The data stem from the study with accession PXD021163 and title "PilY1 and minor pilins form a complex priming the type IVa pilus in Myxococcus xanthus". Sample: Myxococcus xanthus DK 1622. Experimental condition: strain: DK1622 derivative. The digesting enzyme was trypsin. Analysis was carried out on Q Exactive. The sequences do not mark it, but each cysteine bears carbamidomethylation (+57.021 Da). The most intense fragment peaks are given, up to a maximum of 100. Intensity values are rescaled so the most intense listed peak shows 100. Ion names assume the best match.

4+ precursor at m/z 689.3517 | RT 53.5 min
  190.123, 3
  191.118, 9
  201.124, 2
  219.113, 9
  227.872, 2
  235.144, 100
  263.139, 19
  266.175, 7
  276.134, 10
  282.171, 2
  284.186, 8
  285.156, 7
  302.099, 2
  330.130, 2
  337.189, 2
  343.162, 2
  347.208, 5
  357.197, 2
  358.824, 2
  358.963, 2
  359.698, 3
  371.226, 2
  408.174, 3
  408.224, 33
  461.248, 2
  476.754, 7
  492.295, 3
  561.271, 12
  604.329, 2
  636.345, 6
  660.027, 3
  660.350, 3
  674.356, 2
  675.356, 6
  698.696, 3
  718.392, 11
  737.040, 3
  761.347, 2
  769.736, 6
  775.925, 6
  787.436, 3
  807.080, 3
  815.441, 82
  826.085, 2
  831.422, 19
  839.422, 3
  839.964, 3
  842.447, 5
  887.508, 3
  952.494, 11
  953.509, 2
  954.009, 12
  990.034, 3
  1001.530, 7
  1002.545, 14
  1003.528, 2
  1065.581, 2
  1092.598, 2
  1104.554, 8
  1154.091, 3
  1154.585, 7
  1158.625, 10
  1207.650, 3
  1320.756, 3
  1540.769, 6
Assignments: 235.14 -> a2; 263.14 -> b2; 285.16 -> internal-VGQ; 302.10 -> internal-DDA; 330.13 -> internal-VDD; 343.16 -> internal-QVD; 357.20 -> internal-PMK; 359.70 -> y6²⁺; 408.22 -> y7²⁺; 476.75 -> y8²⁺; 492.30 -> y4; 604.33 -> y11²⁺; 636.35 -> y17³⁺; 660.03 -> y18³⁺; 718.39 -> y6; 769.74 -> y21³⁺; 775.93 -> y14²⁺; 815.44 -> y7; 831.42 -> y23³⁺; 839.96 -> y15²⁺; 952.49 -> y8; 954.01 -> y17²⁺; 1065.58 -> y9; 1104.55 -> y20²⁺; 1154.09 -> y21²⁺; 1154.59 -> y21²⁺ M+1; 1207.65 -> y11; 1320.76 -> y12
Best hit: YVGQVDDAPMKETIAALHPPEGFLR [confident]
Mods: none; Molecular formula: C124H192N32O37S; Error: -2.5 ppm; Matched intensity: 69%; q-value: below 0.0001; Protein match: Lipoprotein (MXAN_2722, Q1D8T4); Protein positions: 168-192; Stretches of unproven order: Y1-V2, G3-Q4, P9-M10, E12-T13, P20-E21, G22-R25